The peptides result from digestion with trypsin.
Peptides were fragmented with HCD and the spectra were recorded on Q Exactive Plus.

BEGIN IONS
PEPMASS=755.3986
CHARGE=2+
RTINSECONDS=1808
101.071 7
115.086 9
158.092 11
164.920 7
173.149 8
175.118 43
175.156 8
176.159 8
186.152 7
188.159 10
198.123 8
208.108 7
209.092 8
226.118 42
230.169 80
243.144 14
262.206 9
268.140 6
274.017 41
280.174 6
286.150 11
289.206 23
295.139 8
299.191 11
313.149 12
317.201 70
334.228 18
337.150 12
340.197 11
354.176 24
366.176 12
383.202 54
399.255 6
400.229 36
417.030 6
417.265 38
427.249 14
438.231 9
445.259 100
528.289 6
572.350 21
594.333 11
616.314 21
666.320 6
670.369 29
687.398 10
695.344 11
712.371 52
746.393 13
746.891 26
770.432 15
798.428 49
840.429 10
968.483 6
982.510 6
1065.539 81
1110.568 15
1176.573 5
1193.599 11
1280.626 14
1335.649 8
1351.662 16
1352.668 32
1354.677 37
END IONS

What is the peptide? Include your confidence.
#1 (+229.16)-SQPQQPSQPQR (high)

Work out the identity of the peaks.
y1 at 175.118, y3 at 400.229, y4 at 528.289, y6 at 712.371, y7 at 840.429, y8 at 968.483, y9 at 1065.539, y10 at 1193.599, b1 at 317.201, b2 at 445.259, b4 at 670.369, b5 at 798.428, b7 at 982.510, b8 at 1110.568, y1-NH3 at 158.092, y2-NH3 at 286.150, y3-NH3 at 383.202, y6-NH3 at 695.344, y10-NH3 at 1176.573, b2-H2O at 427.249, a1 at 289.206, a2 at 417.265, a5 at 770.432, precursor-H2O²⁺ at 746.393, precursor-NH3²⁺ at 746.891, internal QP-CO at 198.123, internal QP at 226.118, internal QPS-H2O at 295.139, internal QPS at 313.149, internal QPQ at 354.176, internal PQQPSQ at 666.320, imm Q at 101.071, intact tag at 230.169

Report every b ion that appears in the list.
b1, b2, b4, b5, b7 and b8.

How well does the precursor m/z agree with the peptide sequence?
By calculation the m/z is 755.4022, which means an error of -4.8 ppm.

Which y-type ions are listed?
y1, y3, y4, y6, y7, y8, y9 and y10.

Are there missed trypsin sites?
No site was missed.